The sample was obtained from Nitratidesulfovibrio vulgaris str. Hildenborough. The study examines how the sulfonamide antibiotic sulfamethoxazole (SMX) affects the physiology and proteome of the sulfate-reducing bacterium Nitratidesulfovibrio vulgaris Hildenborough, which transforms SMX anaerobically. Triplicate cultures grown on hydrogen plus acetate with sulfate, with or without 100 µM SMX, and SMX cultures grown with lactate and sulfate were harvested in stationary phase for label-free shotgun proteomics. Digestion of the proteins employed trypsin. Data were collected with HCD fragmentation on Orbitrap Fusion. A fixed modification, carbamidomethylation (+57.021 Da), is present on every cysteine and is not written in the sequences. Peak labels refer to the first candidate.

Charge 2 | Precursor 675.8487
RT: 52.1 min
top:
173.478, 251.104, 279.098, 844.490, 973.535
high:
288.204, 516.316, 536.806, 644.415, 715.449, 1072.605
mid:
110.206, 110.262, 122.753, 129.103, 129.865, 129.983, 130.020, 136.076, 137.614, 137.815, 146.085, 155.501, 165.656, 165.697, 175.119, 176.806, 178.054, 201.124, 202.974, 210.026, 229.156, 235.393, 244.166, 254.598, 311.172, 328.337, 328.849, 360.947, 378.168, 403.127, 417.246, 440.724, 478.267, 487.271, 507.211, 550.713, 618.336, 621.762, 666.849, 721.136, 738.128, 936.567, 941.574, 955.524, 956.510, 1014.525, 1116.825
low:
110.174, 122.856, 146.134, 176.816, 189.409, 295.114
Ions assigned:
136.076  imm. Y
175.119  y1
251.104  a2
279.098  b2
288.204  y2
378.168  b3
417.246  y3
478.267  y8-H2O²⁺
487.271  y8²⁺
507.211  b4
516.316  y4
536.806  y9²⁺
618.336  y10²⁺
644.415  y5
666.849  parent-H2O²⁺
715.449  y6
844.490  y7
955.524  y8-H2O
956.510  y8-NH3
973.535  y8
1072.605  y9
Proposed peptides:
- DYVEEAKVELR, probability 99%
Mods: none
Formula: C59H95N15O21
Precursor error: +0.1 ppm
Backbone bonds with an ion: 10 of 10
Source protein: Protein translocase subunit SecE (secE, Q727D3)
Species: Nitratidesulfovibrio vulgaris